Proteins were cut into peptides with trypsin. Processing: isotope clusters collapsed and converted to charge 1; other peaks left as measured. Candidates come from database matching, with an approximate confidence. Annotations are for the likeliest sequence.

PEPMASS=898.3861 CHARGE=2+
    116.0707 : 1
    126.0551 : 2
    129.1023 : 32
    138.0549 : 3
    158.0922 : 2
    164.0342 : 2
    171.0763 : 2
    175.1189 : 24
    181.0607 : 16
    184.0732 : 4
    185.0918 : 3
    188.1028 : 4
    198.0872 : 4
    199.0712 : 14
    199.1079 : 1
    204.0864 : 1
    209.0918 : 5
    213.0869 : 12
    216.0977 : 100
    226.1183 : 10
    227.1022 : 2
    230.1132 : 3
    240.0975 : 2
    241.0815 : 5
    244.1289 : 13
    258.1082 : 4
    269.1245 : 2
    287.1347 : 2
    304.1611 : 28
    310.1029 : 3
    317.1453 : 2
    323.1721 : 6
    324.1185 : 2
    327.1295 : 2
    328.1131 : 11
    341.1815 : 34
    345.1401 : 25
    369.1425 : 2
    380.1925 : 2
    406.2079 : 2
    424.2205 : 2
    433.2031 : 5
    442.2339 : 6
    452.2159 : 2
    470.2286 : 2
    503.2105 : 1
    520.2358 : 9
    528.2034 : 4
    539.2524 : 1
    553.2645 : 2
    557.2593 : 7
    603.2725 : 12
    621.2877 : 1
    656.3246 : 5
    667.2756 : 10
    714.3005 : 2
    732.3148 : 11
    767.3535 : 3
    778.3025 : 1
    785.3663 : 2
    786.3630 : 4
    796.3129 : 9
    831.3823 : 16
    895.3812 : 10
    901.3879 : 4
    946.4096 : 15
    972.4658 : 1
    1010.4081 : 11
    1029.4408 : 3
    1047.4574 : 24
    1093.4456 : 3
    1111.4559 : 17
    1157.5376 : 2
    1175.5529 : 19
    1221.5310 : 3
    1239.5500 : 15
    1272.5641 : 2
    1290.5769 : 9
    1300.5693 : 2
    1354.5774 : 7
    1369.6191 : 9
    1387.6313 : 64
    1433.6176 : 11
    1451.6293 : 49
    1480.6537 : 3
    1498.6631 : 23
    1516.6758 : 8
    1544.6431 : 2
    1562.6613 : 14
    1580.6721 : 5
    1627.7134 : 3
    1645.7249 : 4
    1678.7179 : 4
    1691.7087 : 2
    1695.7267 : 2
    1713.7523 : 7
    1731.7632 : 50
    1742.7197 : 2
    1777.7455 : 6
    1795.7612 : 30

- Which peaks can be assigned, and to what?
  158.0922 → y1-NH3
175.1189 → y1
185.0918 → int. PD-CO
188.1028 → a2
198.0872 → b2-H2O
199.0712 → b2-NH3
199.1079 → int. EP-CO
209.0918 → int. EP-H2O
213.0869 → int. PD
216.0977 → b2
227.1022 → int. EP
230.1132 → int. QE-CO
240.0975 → int. QE-H2O
244.1289 → int. DK
258.1082 → int. QE
287.1347 → y2-NH3
304.1611 → y2
317.1453 → a3
327.1295 → b3-H2O
328.1131 → b3-NH3
341.1815 → int. PDK
345.1401 → b3
433.2031 → y3
503.2105 → y4-NH3
520.2358 → y4
557.2593 → int. PDKTD
603.2725 → y5-CH4SO
656.3246 → int. PDKTDV
667.2756 → y5
732.3148 → y6-CH4SO
778.3025 → y6-H2O
786.3630 → b7
796.3129 → y6
831.3823 → y7-CH4SO
895.3812 → y7
901.3879 → b8
946.4096 → y8-CH4SO
1010.4081 → y8
1047.4574 → y9-CH4SO
1093.4456 → y9-H2O
1111.4559 → y9
1175.5529 → y10-CH4SO
1221.5310 → y10-H2O
1239.5500 → y10
1290.5769 → y11-CH4SO
1354.5774 → y11
1387.6313 → y12-CH4SO
1433.6176 → y12-H2O
1451.6293 → y12
1516.6758 → y13-CH4SO
1562.6613 → y13-H2O
1580.6721 → y13
1691.7087 → y14-NH3
1795.7612 → precursor

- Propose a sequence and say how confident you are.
  1) SQEPDKTDVEM(ox)SEER, 99%

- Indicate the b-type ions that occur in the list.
  b2, b3, b7 and b8.

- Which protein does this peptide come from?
  Regulator of chromosome condensation isoform X1 (LOC118276655, A0A9R0DF94, Spodoptera frugiperda), residues 585 to 599; it is shared, with other genes numbering 1.

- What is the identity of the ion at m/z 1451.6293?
  m/z 1451.6293 is labelled y12, which refers to the last 12 residues (PDKTDVEMSEER), charge 1+.

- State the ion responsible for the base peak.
  The ion observed at m/z 216.0977 is b2. It represents the first 2 residues (SQ), charge 1+.